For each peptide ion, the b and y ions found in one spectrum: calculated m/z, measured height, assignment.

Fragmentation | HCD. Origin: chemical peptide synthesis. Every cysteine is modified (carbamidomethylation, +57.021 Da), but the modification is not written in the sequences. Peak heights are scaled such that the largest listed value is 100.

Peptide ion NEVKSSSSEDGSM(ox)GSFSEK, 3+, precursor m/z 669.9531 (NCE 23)
147.113 11 y1+
244.093 58 b2+
276.155 11 y2+
343.161 23 b3+
363.187 29 y3+
401.176 24 y7++
410.196 4 b8++
444.692 33 y8++
471.256 1 b4+
473.203 39 y9++
474.717 19 b9++
510.256 20 y4+
530.716 49 y10++
532.231 31 b10++
558.288 3 b5+
560.741 24 b11++
595.237 32 y11++
597.288 15 y5+
604.257 21 b12++
638.754 10 y12++
645.320 5 b6+
654.309 100 y6+
677.775 15 b13++
682.270 3 y13++
706.286 7 b14++
732.352 9 b7+
749.802 8 b15++
769.302 5 y15++
801.345 56 y7+
819.384 13 b8+
823.336 5 b16++
833.349 26 y16++
866.852 7 b17++
882.883 69 y17++
888.377 26 y8+
931.373 9 b18++
945.398 42 y9+
947.405 8 y18++
948.427 23 b9+
1060.425 36 y10+
1063.454 24 b10+
1120.475 12 b11+
1189.468 7 y11+
1207.507 6 b12+

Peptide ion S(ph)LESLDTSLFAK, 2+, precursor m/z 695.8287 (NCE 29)
147.113 10 y1+
218.150 13 y2+
281.090 15 b2+
365.218 16 y3+
410.132 14 b3+
478.302 4 y4+
491.266 2 y9++
497.164 2 b4+
555.787 2 y10++
565.334 10 y5+
666.382 18 y6+
781.409 54 y7+
894.493 33 y8+
981.525 100 y9+
1110.568 28 y10+

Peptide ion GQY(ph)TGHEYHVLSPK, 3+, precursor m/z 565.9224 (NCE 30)
147.113 17 y1+
186.087 39 b2+
244.166 45 y2+
331.198 25 y3+
340.708 14 y6++
422.240 14 y7++
429.117 13 b3+
444.282 13 y4+
543.350 22 y5+
555.291 20 y9++
577.209 19 b9++
583.801 21 y10++
626.743 11 b10++
634.325 32 y11++
680.409 14 y6+
726.801 4 b12++
755.840 100 y12++
843.472 14 y7+
972.515 16 y8+

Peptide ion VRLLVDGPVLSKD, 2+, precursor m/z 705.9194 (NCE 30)
134.045 2 y1+
256.177 8 b2+
262.140 58 y2+
349.172 67 y3+
369.261 2 b3+
377.235 5 b7++
425.761 16 b8++
462.256 29 y4+
475.295 10 b9++
482.345 5 b4+
531.837 5 b10++
575.353 8 b11++
581.413 16 b5+
639.401 7 b12++
658.377 3 y6+
696.440 100 b6+
715.398 46 y7+
753.462 32 b7+
830.425 9 y8+
850.515 3 b8+
929.494 4 y9+
949.583 82 b9+
1062.667 91 b10+
1149.699 58 b11+
1155.662 5 y11+

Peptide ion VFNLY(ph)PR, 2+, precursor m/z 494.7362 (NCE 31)
175.119 12 y1+
247.144 21 b2+
272.172 24 y2+
361.187 3 b3+
371.668 4 y5++
445.202 10 y6++
515.201 23 y3+
628.285 38 y4+
742.328 100 y5+
889.397 26 y6+